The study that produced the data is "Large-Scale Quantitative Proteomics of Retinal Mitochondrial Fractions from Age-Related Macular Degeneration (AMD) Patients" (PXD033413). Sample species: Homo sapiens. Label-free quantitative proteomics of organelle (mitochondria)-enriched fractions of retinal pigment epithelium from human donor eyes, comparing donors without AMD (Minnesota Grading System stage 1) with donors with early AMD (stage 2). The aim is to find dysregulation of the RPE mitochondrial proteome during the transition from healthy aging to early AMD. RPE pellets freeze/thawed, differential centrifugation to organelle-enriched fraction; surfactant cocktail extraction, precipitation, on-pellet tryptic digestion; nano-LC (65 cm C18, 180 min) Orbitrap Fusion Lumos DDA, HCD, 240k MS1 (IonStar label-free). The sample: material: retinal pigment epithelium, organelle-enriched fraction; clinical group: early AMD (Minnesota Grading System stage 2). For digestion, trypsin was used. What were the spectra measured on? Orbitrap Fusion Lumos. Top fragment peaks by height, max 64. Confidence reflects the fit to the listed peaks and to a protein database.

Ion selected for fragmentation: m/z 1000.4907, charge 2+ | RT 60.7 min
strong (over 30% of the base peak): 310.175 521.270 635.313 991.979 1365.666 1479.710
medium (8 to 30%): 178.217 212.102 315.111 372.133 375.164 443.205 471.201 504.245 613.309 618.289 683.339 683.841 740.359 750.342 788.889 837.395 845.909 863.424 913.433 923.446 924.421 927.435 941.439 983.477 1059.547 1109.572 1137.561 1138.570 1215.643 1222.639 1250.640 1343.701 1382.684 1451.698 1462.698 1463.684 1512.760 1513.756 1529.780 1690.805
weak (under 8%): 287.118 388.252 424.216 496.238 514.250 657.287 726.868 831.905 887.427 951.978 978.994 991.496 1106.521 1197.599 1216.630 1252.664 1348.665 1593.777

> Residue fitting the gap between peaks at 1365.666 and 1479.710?
The distance between the peaks is 114.044, which fits the residue mass of asparagine (N), 114.043.

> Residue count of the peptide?
The peptide has 17 residues.

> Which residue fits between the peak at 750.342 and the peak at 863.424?
The spacing of 113.082 matches leucine or isoleucine (L/I), whose residue mass is 113.084.

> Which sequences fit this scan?
1) PGC(cam)GVWQRPVIDNPNYK (99%)

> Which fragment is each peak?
{"1365.666": "b12", "1479.710": "b13", "521.270": "y4", "635.313": "y5", "310.175": "y2", "991.979": "precursor-NH3^2", "941.439": "b8", "740.359": "b13^2", "212.102": "internal-NP", "845.909": "b15^2", "1529.780": "y12", "471.201": "b5", "443.205": "a5", "1250.640": "b11", "504.245": "y4-NH3", "1690.805": "b15", "315.111": "b3", "927.435": "b16^2", "372.133": "b4", "618.289": "y5-NH3", "1059.547": "y9", "375.164": "internal-PNY", "750.342": "y6", "788.889": "b14^2", "1215.643": "y10", "683.841": "b12^2 13C", "1513.756": "y12-NH3 13C", "1512.760": "y12-NH3", "1138.570": "b10 13C", "923.446": "y15^2", "1462.698": "b13-NH3", "1343.701": "y11", "924.421": "b8-NH3", "683.339": "b12^2", "837.395": "b15-NH3^2", "863.424": "y7", "1137.561": "b10", "657.287": "b6", "424.216": "y3", "991.496": "precursor-H2O^2", "287.118": "a3"}